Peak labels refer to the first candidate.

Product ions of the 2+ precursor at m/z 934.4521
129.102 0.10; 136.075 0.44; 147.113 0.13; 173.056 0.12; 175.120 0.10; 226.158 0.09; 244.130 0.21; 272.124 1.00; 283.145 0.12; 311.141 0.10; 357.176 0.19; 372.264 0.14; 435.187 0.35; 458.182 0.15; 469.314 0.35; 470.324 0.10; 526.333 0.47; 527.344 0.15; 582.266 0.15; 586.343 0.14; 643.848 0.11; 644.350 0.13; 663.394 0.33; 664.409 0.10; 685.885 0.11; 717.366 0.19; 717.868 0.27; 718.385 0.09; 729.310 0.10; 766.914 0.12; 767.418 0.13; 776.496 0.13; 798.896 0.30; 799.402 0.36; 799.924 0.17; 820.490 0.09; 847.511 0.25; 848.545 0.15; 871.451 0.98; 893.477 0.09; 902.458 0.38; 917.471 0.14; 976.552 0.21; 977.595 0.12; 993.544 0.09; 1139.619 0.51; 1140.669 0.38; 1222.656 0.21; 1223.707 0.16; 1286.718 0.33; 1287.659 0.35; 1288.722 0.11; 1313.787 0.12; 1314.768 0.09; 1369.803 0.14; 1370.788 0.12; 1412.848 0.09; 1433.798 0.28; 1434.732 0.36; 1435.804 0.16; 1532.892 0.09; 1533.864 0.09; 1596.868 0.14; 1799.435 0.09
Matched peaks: y1 +K 147.113; y3 +PK 372.264; y4 +P 469.314; y5 +G 526.333; y6 +H 663.394; y8 +AL 847.511; y9 +E 976.552; y10 +Y 1139.619; y12++ +FM(+15.99) 717.366; y13++ +Y 798.896; b2 +DG 173.056; b3 +V 272.124; b4 +Y 435.187; y1-H2O 129.102; y11-CH4SO 1222.656; a3 244.130; precursor-CH4SO++ 902.458; imm. Y 136.075; y12++ iso1 717.868; y13++ iso1 799.402
Peptide: DGVYFM(+15.99)YEALHGPPKK [0.99]
Formula: C87H126N20O24S; Calculated monoisotopic mass: 1866.8975 Da; Precursor mass error: -4.2 ppm; Bond coverage: 11 of 15; Species: Homo sapiens; Measured neutral mass: 1866.890 Da; Order taken from the database: D1-G2, F5-M6, A9-L10, P14-K15

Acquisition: Source species: Homo sapiens. Protease used: trypsin. Fragmentation technique: HCD.